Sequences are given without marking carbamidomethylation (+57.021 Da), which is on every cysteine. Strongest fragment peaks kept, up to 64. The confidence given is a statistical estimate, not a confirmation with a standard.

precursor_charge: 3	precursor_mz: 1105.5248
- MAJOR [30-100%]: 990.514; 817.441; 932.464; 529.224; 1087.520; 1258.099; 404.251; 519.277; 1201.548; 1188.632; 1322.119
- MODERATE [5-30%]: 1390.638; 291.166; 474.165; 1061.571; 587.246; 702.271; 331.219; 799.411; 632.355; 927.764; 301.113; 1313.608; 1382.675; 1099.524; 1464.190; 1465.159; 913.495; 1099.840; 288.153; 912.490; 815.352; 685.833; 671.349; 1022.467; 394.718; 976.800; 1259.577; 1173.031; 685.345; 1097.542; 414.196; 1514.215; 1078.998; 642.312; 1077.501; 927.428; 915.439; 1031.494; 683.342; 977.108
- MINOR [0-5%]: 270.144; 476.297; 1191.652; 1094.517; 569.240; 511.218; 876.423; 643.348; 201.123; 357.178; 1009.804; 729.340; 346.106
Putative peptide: TSVVFHQLGTAMPMSVEEGPECQGPVVDRR at M+1 (prob. 90%)
Molecular formula: C140H225N41O46S3
Theoretical neutral mass: 3312.5690 Da
Cleavages seen: 9 of 29
Protein's organism: Homo sapiens
Fragment matches:
- b3-H2O, 270.144
- b3, 288.153
- y2, 331.219
- b6, 671.349
- b13²⁺, 685.345
- b7, 799.411
- b8, 912.490
- b8 isotope, 913.495
- precursor-NH3³⁺, 1099.524
- y21²⁺, 1173.031
- y22²⁺, 1201.548
- y23²⁺, 1258.099
- y24-NH3²⁺, 1313.608
- y24²⁺, 1322.119
- y25²⁺, 1390.638
- y26²⁺, 1464.190

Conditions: Derived from Homo sapiens. Experimental condition: material: cell lysate tryptic digest; method: 1D RP UHPLC-MS/MS, 240 min gradient. The digesting enzyme was trypsin. Tandem mass spectra were obtained by HCD.